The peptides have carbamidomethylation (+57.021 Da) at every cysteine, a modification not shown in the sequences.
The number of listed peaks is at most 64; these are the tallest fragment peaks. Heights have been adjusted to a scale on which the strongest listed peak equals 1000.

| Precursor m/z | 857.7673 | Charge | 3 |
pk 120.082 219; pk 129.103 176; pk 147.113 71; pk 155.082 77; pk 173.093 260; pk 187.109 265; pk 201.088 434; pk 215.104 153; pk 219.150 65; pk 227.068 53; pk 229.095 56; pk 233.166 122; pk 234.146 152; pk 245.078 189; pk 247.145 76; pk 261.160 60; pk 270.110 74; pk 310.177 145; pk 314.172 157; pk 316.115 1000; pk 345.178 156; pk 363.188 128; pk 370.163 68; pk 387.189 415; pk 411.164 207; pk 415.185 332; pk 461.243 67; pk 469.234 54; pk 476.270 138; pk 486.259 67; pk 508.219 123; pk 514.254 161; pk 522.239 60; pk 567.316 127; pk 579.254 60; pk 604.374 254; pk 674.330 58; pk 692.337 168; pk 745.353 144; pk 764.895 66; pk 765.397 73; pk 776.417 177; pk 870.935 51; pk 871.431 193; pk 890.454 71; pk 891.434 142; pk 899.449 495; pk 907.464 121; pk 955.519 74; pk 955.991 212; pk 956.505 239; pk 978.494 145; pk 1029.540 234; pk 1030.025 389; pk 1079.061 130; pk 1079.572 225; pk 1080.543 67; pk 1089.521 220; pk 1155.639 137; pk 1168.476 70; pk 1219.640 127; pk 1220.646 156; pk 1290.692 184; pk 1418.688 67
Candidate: AEDVVFIGPDTHAIQAMGDKIESK
Reliability: 99%
PTMs: none; Molecular formula: C112H179N29O38S; Backbone bonds with an ion: 18 of 23; Source protein: Propionyl-CoA carboxylase alpha chain, mitochondrial (PCCA, P05165); Protein's organism: Homo sapiens; Residues the ladder does not order: A1-E2, P9-D10, T11-H12, I14-Q15, G18-D19
Annotated peaks:
pk 120.082 219 <F immonium>; pk 129.103 176 <y1-H2O>; pk 147.113 71 <y1>; pk 155.082 77 <GP internal>; pk 173.093 260 <a2>; pk 187.109 265 <DV-CO internal>; pk 201.088 434 <b2>; pk 215.104 153 <DV internal>; pk 219.150 65 <VF-CO internal>; pk 227.068 53 <ED-H2O internal>; pk 229.095 56 <unknown>; pk 233.166 122 <FI-CO internal>; pk 234.146 152 <y2>; pk 245.078 189 <ED internal>; pk 247.145 76 <VF internal>; pk 261.160 60 <FI internal>; pk 270.110 74 <GPD internal>; pk 310.177 145 <unknown>; pk 314.172 157 <DVV internal>; pk 316.115 1000 <b3>; pk 345.178 156 <y3-H2O>; pk 363.188 128 <y3>; pk 370.163 68 <unknown>; pk 387.189 415 <a4>; pk 411.164 207 <unknown>; pk 415.185 332 <b4>; pk 461.243 67 <DVVF internal>; pk 469.234 54 <unknown>; pk 476.270 138 <y4>; pk 486.259 67 <a5>; pk 508.219 123 <unknown>; pk 514.254 161 <b5>; pk 522.239 60 <unknown>; pk 567.316 127 <unknown>; pk 579.254 60 <unknown>; pk 604.374 254 <y5>; pk 674.330 58 <unknown>; pk 692.337 168 <unknown>; pk 745.353 144 <unknown>; pk 764.895 66 <y14++>; pk 765.397 73 <y14++ iso1>; pk 776.417 177 <y7>; pk 870.935 51 <y16++>; pk 871.431 193 <unknown>; pk 890.454 71 <y17-H2O++>; pk 891.434 142 <unknown>; pk 899.449 495 <y17++>; pk 907.464 121 <y8>; pk 955.519 74 <unknown>; pk 955.991 212 <y18++>; pk 956.505 239 <unknown>; pk 978.494 145 <y9>; pk 1029.540 234 <y19++>; pk 1030.025 389 <unknown>; pk 1079.061 130 <y20++>; pk 1079.572 225 <unknown>; pk 1080.543 67 <unknown>; pk 1089.521 220 <y10-NH3>; pk 1155.639 137 <unknown>; pk 1168.476 70 <unknown>; pk 1219.640 127 <y11>; pk 1220.646 156 <y11 iso1>; pk 1290.692 184 <y12>; pk 1418.688 67 <unknown>

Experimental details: Source species: Homo sapiens. Fragmented by HCD.